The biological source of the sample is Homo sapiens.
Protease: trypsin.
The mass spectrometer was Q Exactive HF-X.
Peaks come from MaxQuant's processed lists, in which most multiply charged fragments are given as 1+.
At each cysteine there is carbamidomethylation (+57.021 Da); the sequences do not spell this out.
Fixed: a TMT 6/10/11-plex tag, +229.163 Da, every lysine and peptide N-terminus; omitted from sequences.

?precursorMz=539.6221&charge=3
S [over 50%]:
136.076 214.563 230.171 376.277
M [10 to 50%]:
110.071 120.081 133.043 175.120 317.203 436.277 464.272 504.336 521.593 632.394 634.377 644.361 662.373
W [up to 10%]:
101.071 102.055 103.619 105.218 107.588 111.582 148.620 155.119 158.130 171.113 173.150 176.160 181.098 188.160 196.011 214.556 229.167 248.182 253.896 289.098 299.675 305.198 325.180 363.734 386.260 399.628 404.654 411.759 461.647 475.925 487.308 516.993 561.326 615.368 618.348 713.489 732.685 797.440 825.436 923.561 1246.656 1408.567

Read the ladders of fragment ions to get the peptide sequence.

Charge 3+ and m/z 539.6221 put the neutral mass of the precursor at 1615.844 Da.

y ladder as read from the C-terminus, with water plus a proton (19.018) as the base:
y1 376.277: +357.259 = K(+229.16)
y2 504.336: +128.059 = Q
y3 632.394: +128.058 = Q
Intact peptide (MH+) less the final y ion: 984.46 = a gap of unknown composition

Stepping through the b ions from the N-terminus, beginning from a proton (1.007):
b1 317.203: +316.196 = S with the terminal +229.16
b2 464.272: +147.069 = F
b3 561.326: +97.054 = P
b4 662.373: +101.047 = T
b5 825.436: +163.063 = Y

Between the cleavages of b 825.436 and y 632.394, by the precursor mass: 160.03 = C(+57.02)

It matches SFPTYCQQK, which is 1615.843 Da by calculation.

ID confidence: secure, 99%
Annotated peaks:
mz,ion
230.171,intact tag
136.076,imm. Y
376.277,y1
464.272,b2
644.361,b4-H2O
504.336,y2
133.043,imm. C(cam)
662.373,b4
634.377,a4
317.203,b1
632.394,y3
436.277,a2
120.081,imm. F
487.308,y2-NH3
101.071,imm. Q
615.368,y3-NH3
797.440,a5
825.436,b5
289.098,internal CQ
561.326,b3